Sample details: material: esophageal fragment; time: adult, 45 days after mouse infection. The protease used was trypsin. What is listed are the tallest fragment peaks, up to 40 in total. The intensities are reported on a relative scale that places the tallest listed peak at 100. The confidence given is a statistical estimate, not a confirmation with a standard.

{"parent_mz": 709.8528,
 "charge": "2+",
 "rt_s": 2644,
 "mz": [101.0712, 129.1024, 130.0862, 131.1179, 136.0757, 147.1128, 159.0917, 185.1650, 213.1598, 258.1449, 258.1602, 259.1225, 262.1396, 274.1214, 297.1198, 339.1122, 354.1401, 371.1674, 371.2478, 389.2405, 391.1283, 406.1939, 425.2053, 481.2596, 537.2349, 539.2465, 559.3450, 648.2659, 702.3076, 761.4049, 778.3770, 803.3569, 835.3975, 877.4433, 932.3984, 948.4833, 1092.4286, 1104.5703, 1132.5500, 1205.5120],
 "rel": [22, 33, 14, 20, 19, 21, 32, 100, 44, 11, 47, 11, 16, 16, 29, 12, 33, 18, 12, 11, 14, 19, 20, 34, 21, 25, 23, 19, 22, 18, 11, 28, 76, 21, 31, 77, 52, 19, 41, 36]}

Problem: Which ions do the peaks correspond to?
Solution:
| m/z | ion |
|---|---|
| 101.0712 | imm. Q |
| 129.1024 | y1-H2O |
| 130.0862 | y1-NH3 |
| 147.1128 | y1 |
| 262.1396 | y2 |
| 297.1198 | b3-H2O |
| 354.1401 | b4-H2O |
| 391.1283 | internal MGSN(deam) |
| 406.1939 | y4 |
| 537.2349 | y5 |
| 648.2659 | y6-NH3 |
| 778.3770 | y7 |
| 835.3975 | y8 |
| 948.4833 | y9 |
| 1104.5703 | y11 |

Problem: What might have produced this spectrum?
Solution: EGQGVIGLQMGSN(deam)K - 0.99

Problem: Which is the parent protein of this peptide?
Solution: Calponin (G4LUS0), residues 249 to 262; number of other genes with the same peptide: 1.

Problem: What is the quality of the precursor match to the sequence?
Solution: Calc. m/z 709.8508, error +2.8 ppm.